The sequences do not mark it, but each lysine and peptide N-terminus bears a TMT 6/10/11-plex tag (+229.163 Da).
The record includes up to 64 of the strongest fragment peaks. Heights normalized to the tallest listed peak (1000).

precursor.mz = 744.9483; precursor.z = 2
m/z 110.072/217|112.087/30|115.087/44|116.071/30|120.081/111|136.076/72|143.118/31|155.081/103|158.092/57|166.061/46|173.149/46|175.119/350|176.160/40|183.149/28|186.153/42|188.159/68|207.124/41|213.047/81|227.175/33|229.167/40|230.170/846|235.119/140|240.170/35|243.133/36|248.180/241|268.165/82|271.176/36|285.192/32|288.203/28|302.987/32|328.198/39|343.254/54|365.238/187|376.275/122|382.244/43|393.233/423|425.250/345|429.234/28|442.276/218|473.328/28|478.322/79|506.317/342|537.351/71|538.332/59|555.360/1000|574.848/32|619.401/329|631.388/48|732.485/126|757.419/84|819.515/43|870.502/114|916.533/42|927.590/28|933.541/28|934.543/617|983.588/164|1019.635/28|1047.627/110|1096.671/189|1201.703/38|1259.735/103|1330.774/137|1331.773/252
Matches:
- YLLLSDLPGIR | firm
Formula: C67[13C]4H118N15[15N]O18 | Precursor mass error: -6.3 ppm | Share of listed intensity explained: 73% | Source protein: Distal membrane arm assembly component 2 like (DMAC2L, A0A9L0S894)
Peak identities:
m/z 175.119: y1
m/z 288.203: y2
m/z 442.276: y4
m/z 555.360: y5
m/z 757.419: y7
m/z 870.502: y8
m/z 983.588: y9
m/z 1096.671: y10
m/z 393.233: b1
m/z 506.317: b2
m/z 619.401: b3
m/z 732.485: b4
m/z 819.515: b5
m/z 934.543: b6
m/z 1047.627: b7
m/z 1201.703: b9
m/z 158.092: y1-NH3
m/z 271.176: y2-NH3
m/z 328.198: y3-NH3
m/z 425.250: y4-NH3
m/z 538.332: y5-NH3
m/z 916.533: b6-H2O
m/z 365.238: a1
m/z 478.322: a2
m/z 1019.635: a7
m/z 155.081: PG internal
m/z 227.175: LL internal
m/z 268.165: LPG internal
m/z 429.234: LLSD internal
m/z 112.087: immonium R-NH3
m/z 136.076: immonium Y
m/z 230.170: whole tag

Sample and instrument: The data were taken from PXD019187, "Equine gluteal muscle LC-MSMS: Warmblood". Sampled organism(s): Equus caballus. The sample: strain: Warmblood; material: gluteus medius muscle; mixed groups: myofibrillar myopathy and control horses in one TMT10 set; extract: RIPA buffer protein extract, tryptic peptides. The enzyme used for digestion was trypsin. For these measurements the instrument was Q Exactive HF.